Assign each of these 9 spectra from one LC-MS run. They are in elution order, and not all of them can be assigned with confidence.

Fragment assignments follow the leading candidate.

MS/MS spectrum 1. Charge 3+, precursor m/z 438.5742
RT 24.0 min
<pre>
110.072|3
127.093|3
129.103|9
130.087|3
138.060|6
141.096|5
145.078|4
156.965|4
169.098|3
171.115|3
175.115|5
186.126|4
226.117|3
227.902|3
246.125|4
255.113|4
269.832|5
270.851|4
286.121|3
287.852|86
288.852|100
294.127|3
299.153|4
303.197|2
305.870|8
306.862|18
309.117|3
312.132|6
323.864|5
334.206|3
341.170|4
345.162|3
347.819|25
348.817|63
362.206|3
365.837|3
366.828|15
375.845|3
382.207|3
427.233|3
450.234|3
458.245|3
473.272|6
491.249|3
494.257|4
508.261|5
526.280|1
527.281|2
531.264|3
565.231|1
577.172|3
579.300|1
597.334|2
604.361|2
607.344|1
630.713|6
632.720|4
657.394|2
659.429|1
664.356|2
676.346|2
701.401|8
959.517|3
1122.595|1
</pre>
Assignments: {"y_3": 362.206, "y_4": 491.249, "y_4^2": 246.125, "b_3": 312.132, "y_1-18": 129.103, "y_1-17": 130.087, "y_10-17": 1122.595, "b_5-18": 508.261, "Imm-H": 110.072}
Rank 1: SSHITVVVESQK
Est. probability: 90%
Not ruled out: -
Monoisotopic mass: 1312.6987 Da; Share of listed intensity explained: 7%; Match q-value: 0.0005; Organism: Corynebacterium glutamicum

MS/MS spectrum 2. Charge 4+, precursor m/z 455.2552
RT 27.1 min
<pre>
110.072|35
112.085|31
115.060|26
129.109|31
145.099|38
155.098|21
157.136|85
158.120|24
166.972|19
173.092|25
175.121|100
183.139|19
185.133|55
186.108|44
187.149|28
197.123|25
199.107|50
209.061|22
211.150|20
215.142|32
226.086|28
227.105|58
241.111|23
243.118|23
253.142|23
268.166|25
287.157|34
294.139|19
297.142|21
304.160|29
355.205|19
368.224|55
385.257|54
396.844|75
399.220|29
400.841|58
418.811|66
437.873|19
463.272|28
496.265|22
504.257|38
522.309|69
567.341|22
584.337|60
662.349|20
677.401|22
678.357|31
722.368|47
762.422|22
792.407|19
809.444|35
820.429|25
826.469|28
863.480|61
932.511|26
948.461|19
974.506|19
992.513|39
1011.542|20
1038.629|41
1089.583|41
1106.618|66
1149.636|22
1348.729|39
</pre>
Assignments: {"y_1": 175.121, "y_3": 385.257, "y_4": 522.309, "y_9": 1106.618, "y_11": 1348.729, "b_6": 584.337, "b_8": 809.444, "y_3-17": 368.224, "y_6-17": 762.422, "y_7-17": 863.480, "y_8-17": 992.513, "y_8-18^2": 496.265, "y_9-17": 1089.583, "a_2": 157.136, "Imm-H": 110.072}
Rank 1: IAITANQPETTRHPIR
Est. probability: 90%
Not ruled out: -
Monoisotopic mass: 1816.9908 Da; Share of listed intensity explained: 34%; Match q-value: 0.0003; Organism: Corynebacterium glutamicum

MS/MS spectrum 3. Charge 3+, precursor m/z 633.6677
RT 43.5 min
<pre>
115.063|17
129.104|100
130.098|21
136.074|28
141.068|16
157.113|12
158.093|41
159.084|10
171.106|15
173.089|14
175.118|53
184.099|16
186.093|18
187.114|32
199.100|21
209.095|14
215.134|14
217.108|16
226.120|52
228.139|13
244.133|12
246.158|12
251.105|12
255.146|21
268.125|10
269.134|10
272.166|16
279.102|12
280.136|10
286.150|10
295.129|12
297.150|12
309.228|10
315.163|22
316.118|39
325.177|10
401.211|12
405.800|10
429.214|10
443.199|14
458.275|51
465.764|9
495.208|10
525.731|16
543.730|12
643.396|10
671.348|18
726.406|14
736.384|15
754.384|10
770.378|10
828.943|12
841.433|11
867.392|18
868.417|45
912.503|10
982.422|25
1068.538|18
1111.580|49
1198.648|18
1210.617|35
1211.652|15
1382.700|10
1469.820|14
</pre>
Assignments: {"y_1": 175.118, "y_2": 246.158, "y_6": 643.396, "y_13": 1469.820, "b_2": 244.133, "b_3": 315.163, "y_1-17": 158.093, "y_10-17": 1111.580, "y_13-18^2": 726.406, "b_2-18": 226.120, "b_3-18": 297.150, "int(ADE)": 316.118}
Rank 1: DKADEIVAERENAVLAR
Est. probability: 90%
Not ruled out: -
Monoisotopic mass: 1897.9858 Da; Share of listed intensity explained: 26%; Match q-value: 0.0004; Organism: Corynebacterium glutamicum

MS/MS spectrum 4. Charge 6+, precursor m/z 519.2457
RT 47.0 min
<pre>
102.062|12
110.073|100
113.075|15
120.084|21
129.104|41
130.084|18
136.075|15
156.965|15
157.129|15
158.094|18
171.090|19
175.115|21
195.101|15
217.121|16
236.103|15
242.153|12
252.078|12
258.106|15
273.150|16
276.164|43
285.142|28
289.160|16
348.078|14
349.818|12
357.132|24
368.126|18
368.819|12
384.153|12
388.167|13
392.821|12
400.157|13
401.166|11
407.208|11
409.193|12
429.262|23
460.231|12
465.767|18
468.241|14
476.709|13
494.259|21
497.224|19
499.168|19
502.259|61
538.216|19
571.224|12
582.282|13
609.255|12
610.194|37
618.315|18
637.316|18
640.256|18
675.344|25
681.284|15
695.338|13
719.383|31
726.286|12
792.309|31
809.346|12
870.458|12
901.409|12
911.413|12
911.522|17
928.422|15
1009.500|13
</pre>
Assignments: {"y_1": 175.115, "y_2": 276.164, "y_4": 502.259, "y_7": 901.409, "y_1-17": 158.094, "int(HFD)": 400.157, "Imm-H": 110.073}
Rank 1: LQMDHDVTITSSKEESGTLHHFDPETR
Est. probability: 60%
Not ruled out: none of these, probability 40%

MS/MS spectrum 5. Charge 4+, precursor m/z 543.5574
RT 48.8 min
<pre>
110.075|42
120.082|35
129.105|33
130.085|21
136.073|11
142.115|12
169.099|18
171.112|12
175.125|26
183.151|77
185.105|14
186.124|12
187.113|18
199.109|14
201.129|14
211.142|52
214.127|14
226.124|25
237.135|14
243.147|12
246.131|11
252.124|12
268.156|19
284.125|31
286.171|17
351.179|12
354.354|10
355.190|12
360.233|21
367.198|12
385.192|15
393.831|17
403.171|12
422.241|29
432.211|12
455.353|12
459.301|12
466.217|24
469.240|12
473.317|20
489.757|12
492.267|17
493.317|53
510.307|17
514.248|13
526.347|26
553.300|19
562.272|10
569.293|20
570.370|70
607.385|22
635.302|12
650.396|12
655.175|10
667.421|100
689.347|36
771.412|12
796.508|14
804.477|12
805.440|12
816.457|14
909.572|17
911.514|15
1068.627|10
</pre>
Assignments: {"y_3": 360.233, "y_4": 473.317, "y_5": 570.370, "y_6": 667.421, "b_2": 211.142, "y_6-17": 650.396, "Imm-F": 120.082}
Rank 1: PLTPADVHNVAFNKPPIGKR
Est. probability: 90%
Not ruled out: -
Monoisotopic mass: 2170.2011 Da; Share of listed intensity explained: 23%; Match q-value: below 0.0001; Organism: Corynebacterium glutamicum

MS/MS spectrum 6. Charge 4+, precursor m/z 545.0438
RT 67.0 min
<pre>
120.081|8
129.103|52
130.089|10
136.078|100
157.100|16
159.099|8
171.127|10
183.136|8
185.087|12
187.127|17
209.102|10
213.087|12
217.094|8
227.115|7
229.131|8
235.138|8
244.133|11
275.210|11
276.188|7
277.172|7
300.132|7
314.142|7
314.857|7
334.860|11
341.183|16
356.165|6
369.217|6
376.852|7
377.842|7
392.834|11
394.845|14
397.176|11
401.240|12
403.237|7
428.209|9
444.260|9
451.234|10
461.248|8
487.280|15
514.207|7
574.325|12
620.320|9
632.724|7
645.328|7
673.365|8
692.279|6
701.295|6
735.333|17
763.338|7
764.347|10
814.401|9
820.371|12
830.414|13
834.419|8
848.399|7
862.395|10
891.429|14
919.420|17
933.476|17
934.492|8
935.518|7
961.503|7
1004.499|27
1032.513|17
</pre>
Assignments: {"y_2": 275.210, "y_4": 487.280, "y_5": 574.325, "y_8": 935.518, "b_8": 814.401, "b_10": 1032.513, "y_1-18": 129.103, "y_4-18^2": 235.138, "int(PDK)": 341.183, "Imm-F": 120.081, "Imm-Y": 136.078}
Rank 1: LGVDTDRGFAPLYVVSPDKK
Est. probability: 90%
Not ruled out: -
Monoisotopic mass: 2176.1528 Da; Share of listed intensity explained: 33%; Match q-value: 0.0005; Organism: Corynebacterium glutamicum

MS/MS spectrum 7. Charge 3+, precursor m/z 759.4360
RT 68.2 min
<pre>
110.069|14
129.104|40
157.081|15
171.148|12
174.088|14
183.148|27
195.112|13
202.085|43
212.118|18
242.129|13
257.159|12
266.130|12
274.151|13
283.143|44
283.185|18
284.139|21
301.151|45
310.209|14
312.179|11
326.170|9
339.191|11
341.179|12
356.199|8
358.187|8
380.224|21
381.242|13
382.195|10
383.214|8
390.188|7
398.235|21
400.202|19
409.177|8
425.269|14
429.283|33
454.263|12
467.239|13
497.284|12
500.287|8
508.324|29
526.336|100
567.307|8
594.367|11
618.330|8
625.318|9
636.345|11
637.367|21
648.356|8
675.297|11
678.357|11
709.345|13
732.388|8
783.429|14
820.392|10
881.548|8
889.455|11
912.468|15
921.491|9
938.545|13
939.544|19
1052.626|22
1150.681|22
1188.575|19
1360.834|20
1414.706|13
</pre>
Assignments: {"y_4": 429.283, "y_5": 526.336, "y_9": 938.545, "y_13": 1360.834, "b_2": 202.085, "b_3": 301.151, "y_1-18": 129.104, "y_6-17": 637.367, "b_3-18": 283.143, "a_2": 174.088}
Rank 1: NSVVVGTGTTPIVLGNIQPPGKK
Est. probability: 90%
Not ruled out: -
Monoisotopic mass: 2275.2900 Da; Share of listed intensity explained: 34%; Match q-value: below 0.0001; Organism: Corynebacterium glutamicum

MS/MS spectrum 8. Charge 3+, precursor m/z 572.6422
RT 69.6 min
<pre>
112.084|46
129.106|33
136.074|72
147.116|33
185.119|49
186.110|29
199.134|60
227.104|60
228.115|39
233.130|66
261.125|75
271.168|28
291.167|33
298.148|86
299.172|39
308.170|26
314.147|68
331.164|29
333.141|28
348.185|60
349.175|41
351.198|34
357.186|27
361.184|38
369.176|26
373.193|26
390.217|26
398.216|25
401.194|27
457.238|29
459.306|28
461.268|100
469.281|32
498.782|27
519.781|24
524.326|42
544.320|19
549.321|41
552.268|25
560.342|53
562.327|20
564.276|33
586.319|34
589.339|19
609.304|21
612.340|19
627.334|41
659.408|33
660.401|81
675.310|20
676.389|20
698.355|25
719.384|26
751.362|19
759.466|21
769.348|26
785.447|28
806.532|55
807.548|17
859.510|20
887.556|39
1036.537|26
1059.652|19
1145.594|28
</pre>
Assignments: {"y_3": 291.167, "y_4": 348.185, "y_5": 461.268, "y_6": 560.342, "y_7": 659.408, "y_4-17": 331.164, "Imm-Y": 136.074}
Rank 1: IAESPEAPYVVVLGGSK
Est. probability: 90%
Not ruled out: -
Monoisotopic mass: 1714.9142 Da; Share of listed intensity explained: 16%; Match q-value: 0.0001; Organism: Corynebacterium glutamicum

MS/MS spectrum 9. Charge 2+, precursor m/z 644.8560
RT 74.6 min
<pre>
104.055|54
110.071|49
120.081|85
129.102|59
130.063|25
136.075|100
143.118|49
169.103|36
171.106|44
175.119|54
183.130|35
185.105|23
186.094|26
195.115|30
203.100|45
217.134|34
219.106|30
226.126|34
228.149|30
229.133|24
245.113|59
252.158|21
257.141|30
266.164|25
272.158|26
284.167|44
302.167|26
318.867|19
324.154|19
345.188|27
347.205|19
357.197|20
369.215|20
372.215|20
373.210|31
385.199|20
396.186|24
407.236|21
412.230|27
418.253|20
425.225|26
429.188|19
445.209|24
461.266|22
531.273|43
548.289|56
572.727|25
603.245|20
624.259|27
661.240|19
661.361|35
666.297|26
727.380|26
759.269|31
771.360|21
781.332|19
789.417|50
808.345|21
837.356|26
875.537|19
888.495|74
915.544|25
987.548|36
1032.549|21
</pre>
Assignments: {"y_1": 175.119, "y_4": 548.289, "y_5": 661.361, "y_7": 789.417, "y_8": 888.495, "y_9": 987.548, "a_2": 143.118, "Imm-M": 104.055, "Imm-F": 120.081}
Rank 1: VAMVVGALPFER
Est. probability: 99%
Not ruled out: -
Monoisotopic mass: 1287.7009 Da; Share of listed intensity explained: 24%; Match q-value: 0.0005; Organism: Corynebacterium glutamicum

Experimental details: The material is from Corynebacterium glutamicum ATCC 13032. Cells disrupted by bead beating; soluble proteins digested in solution with trypsin; ultrafiltered through a 10 kDa filter; nanoLC-MS/MS shotgun (DDA) and SWATH-MS on a TripleTOF 6600. The sample: strain: ATCC 13032; genotype: wild type; material: cells; medium: glucose minimal medium; time: late exponential phase; treatment: regular iron; dose: 36 µM iron. Proteins were cut into peptides with trypsin. Measured on TripleTOF 6600.